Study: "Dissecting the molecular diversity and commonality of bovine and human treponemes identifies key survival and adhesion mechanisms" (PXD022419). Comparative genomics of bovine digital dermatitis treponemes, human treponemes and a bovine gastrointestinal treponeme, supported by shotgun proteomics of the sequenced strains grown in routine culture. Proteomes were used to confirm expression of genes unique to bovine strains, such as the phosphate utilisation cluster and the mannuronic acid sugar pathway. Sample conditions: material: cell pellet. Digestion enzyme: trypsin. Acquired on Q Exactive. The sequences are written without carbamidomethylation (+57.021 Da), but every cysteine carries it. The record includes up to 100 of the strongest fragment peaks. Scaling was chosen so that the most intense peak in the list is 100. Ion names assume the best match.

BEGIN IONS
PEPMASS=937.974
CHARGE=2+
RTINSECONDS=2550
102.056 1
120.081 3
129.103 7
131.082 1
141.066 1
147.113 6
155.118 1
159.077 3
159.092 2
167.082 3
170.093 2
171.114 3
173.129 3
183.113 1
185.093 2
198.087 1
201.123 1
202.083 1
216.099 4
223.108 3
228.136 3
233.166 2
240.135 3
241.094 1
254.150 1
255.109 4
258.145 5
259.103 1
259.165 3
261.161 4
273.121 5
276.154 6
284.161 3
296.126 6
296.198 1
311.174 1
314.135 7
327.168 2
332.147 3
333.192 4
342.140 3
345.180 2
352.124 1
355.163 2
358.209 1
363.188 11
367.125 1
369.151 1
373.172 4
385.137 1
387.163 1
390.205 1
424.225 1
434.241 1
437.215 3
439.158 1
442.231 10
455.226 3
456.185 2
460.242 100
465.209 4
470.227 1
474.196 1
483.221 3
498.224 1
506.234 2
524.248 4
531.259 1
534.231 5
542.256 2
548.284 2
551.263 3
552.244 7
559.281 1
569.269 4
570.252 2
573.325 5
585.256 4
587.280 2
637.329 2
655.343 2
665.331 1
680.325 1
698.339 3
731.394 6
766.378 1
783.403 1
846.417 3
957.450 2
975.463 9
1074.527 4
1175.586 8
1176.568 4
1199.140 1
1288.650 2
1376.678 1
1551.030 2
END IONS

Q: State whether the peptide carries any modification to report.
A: No reportable modification.

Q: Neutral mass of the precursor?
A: 1873.933 Da [(m/z − 1.00728) × 2].

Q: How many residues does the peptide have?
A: 19 residues in total.

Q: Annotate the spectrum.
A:
mz,ion
147.113,y1
276.154,y2
363.188,y3
460.242,y4
573.325,y5
731.394,y7
846.417,y8
975.463,y9
1074.527,y10
1175.586,y11
1288.650,y12
171.114,b2
228.136,b3
587.280,b7
129.103,y1-H2O
258.145,y2-H2O
345.180,y3-H2O
442.231,y4-H2O
957.450,y9-H2O
311.174,b4-H2O
483.221,b6-NH3
569.269,b7-H2O
570.252,b7-NH3
783.403,b9-H2O
559.281,a7
131.082,internal GT-CO
141.066,internal GT-H2O
159.077,internal GT
167.082,internal PS-H2O
173.129,internal SI-CO
183.113,internal SI-H2O
185.093,internal PS
198.087,internal GGT-H2O
201.123,internal SI
202.083,internal NS
216.099,internal GGT
241.094,internal GNS-H2O
255.109,internal TGN-H2O
259.103,internal GNS
273.121,internal TGN
296.126,internal PSE-H2O
314.135,internal PSE
102.056,imm(E)

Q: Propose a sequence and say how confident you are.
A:
1. IGGTGNSITVEDGTIPSEK [99%]

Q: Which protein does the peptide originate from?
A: Outer membrane-associated lipoprotein TP0453 domain-containing protein (TPHV1_20066, A0A0B7GSF9, Treponema phagedenis), residues 255 to 273 (not unique: other genes encoding it, 1).

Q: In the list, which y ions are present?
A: y1, y2, y3, y4, y5, y7, y8, y9, y10, y11 and y12.